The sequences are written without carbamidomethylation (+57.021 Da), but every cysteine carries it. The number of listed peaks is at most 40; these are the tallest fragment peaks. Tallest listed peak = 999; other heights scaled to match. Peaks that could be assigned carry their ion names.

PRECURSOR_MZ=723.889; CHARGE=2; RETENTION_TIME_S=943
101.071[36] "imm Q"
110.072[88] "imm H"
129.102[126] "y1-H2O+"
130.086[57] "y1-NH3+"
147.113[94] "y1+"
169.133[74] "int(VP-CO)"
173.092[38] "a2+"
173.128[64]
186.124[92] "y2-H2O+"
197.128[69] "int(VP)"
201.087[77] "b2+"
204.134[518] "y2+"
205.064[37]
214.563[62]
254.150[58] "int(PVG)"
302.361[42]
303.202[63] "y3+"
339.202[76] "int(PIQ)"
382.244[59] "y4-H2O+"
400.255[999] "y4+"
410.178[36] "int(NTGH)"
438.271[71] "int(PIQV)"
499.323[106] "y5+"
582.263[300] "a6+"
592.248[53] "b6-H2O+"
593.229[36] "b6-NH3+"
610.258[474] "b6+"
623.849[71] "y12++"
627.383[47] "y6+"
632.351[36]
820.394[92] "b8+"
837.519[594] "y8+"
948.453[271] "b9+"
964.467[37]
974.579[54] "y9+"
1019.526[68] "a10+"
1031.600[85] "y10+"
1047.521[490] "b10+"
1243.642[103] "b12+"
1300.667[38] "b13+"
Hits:
1. AENTGHPIQVPVGK (confidence 0.99)
Modifications: none; Elemental formula: C63H103N19O20; Share of listed intensity explained: 95%; Bond coverage: 10 of 13; Protein match: ATP synthase subunit beta (atpD, Q5ZRA1); Species: Legionella pneumophila; Precursor neutral mass: 1445.763 Da; Order not fixed by the main ion series: A1-E2, N3-T4, P7-I8

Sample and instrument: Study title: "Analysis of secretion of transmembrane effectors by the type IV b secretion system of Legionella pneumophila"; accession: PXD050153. The sample was sourced from Legionella pneumophila. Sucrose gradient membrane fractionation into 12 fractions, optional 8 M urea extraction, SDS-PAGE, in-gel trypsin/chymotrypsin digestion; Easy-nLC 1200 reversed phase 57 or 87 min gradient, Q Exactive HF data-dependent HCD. The peptides result from digestion with trypsin. Fragment ions were generated by HCD.